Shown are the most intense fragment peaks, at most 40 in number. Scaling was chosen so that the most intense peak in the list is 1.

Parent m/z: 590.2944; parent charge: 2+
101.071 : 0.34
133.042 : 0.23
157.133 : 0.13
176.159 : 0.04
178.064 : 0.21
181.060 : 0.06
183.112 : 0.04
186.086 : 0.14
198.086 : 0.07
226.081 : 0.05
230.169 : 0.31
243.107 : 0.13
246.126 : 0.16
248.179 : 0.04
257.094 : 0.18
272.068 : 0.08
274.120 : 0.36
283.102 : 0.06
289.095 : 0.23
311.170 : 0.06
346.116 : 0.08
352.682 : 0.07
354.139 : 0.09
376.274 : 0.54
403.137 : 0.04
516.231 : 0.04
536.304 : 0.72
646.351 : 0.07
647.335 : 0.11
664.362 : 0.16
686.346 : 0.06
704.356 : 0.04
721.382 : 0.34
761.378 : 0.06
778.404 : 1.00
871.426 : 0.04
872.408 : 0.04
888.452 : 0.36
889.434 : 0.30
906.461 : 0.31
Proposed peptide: LC(cam)QGGQC(cam)K(tmt) (confidence 0.99)
Modifications: carbamidomethylation on C2, carbamidomethylation on C7 and a TMT 6/10/11-plex tag on K8; Calculated monoisotopic mass: 1178.5739 Da; Error: +0.3 ppm; Explained intensity: 78%; Bonds covered: 6 of 7; Organism: Nematostella vectensis; Neutral mass: 1178.574 Da
Peak annotations:
- 778.40: y5
- 536.30: y2
- 376.27: y1
- 274.12: b2
- 101.07: immonium Q
- 721.38: y4
- 906.46: y6
- 230.17: whole tag
- 889.43: y6-NH3
- 289.10: C(cam)Q internal
- 133.04: immonium C(cam)
- 246.13: a2
- 664.36: y3
- 186.09: QG internal
- 243.11: QGG internal
- 647.34: y3-NH3
- 346.12: C(cam)QG internal
- 352.68: y4-NH3++
- 646.35: y3-H2O
- 761.38: y5-NH3
- 403.14: C(cam)QGG internal
- 704.36: y4-NH3

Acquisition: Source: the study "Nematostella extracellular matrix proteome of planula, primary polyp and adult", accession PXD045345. The sample was obtained from Nematostella vectensis. The study defines the extracellular matrix proteome (matrisome) of the sea anemone Nematostella vectensis and how it changes across life stages. Decellularized mesoglea from planula larvae (3 dpf), primary polyps (10 dpf) and adults was analysed in biological triplicates by TMT9plex quantitative proteomics with high pH fractionation. Experimental condition: material: decellularized mesoglea (extracellular matrix). enzyme=trypsin. Instrument used: Q Exactive.